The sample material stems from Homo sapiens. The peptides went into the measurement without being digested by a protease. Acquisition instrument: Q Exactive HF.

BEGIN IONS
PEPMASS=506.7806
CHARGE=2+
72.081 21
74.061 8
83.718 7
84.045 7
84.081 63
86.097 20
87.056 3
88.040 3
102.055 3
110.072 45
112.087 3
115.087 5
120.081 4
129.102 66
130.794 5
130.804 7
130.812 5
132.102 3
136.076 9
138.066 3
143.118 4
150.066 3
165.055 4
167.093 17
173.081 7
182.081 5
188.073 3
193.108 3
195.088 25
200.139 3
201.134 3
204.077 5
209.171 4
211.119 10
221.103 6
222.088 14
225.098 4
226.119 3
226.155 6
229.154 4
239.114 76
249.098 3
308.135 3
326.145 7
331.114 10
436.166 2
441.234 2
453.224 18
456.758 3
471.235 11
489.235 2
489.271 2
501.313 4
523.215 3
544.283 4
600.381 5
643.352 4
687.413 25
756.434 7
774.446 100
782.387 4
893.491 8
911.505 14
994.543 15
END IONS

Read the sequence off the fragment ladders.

The precursor at m/z 506.7806, charge 2+, has a neutral mass of 1011.547 Da.

y ladder (C-terminus first), start = water + proton (19.018):
y1 132.102: +113.084 = L/I
y? 501.313: +369.211 = unidentified residues
y? 600.381: +99.068 = V
y? 687.413: +87.032 = S
y? 774.446: +87.033 = S
y? 911.505: +137.059 = H
From the end of the y ladder to the whole peptide (MH+): 101.05 = T

b series, reading in from the N-terminus, initial value a proton (1.007):
b2 239.114: +238.107 = tentatively H + T, order unknown
b3 326.145: +87.031 = S
b? 782.387: +456.242 = unidentified residues
End of the b ladder to MH+ - H2O: 212.16 = tentatively L/I + V, order unknown

The complement of y 501.313 lies 270.14 from b 782.387: tentatively N + R, order unknown
The complement of y 132.102 lies 99.07 from b 782.387: V

So far the sequence reads THSSV{270.14}VL, with masses in place of the unread parts. L is written for L/I.

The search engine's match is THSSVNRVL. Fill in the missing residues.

270.14: NR, 270.144 by calculation
Total: 1011.546 Da calculated, 1011.547 Da from the precursor.

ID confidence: confident, 99%
Labelled peaks: 72.081 immonium V, 74.061 a1, 86.097 immonium L/I, 87.056 immonium N, 110.072 immonium H, 112.087 immonium R-NH3, 132.102 y1, 211.119 a2, 221.103 b2-H2O, 225.098 internal HS, 239.114 b2, 308.135 b3-H2O, 326.145 b3, 441.234 b8^2, 501.313 y4, 600.381 y5, 687.413 y6, 756.434 y7-H2O, 774.446 y7, 782.387 b7, 893.491 y8-H2O, 911.505 y8